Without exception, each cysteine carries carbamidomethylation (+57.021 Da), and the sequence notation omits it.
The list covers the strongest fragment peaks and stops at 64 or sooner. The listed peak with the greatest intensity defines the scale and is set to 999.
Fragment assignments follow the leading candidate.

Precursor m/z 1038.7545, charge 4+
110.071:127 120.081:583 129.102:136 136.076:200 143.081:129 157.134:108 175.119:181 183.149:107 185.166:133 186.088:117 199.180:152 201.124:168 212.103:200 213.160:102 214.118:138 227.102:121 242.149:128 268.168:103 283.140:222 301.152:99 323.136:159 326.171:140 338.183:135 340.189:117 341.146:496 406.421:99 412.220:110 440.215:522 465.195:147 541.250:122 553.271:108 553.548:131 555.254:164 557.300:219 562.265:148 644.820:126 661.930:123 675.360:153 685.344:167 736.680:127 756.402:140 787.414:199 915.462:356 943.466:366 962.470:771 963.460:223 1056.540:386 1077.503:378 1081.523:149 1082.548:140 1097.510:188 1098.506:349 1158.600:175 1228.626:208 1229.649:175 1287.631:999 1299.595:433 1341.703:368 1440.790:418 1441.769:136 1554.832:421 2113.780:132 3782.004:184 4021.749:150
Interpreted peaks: 175.119 = y1 +R, 338.183 = y2 +Y, 562.265 = y4 +SH, 675.360 = y5 +L, 962.470 = y8 +GTE, 1077.503 = y9 +D, 1287.631 = y11 +PI, 1299.595 = y23(2+), 943.466 = b8, 1056.540 = b9 +L, 1228.626 = b11 +TA, 1341.703 = b12 +I, 1440.790 = b13 +V, 1554.832 = b14 +N, 185.166 = int IV-CO, 186.088 = int QG, 201.124 = int LS, 212.103 = int NP, 213.160 = int IV, 214.118 = int VN, 227.102 = int EP, 268.168 = int PLG, 326.171 = int DPL, 340.189 = int PEI, 110.071 = immonium H, 120.081 = immonium F, 136.076 = immonium Y
Sequences that fit:
* FDPLGHYLLTAIVNPSN(+0.98)QQGDDEPEIPIDGTELSHYR (confidence 0.35)
* FDPLGHYLLTAIVNPSNQQGDDEPEIPIDGTELSHYR isolated at M+1 (confidence 0.25)
* FDPLGHYLLTAIVNPSNQQ(+0.98)GDDEPEIPIDGTELSHYR (confidence 0.15)
* FDPLGHYLLTAIVNPSNQ(+0.98)QGDDEPEIPIDGTELSHYR (confidence 0.15)
Organism: Homo sapiens; Neutral mass: 4150.989 Da

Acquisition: This sample is of Homo sapiens origin. Protease: trypsin. Fragmentation was carried out by HCD.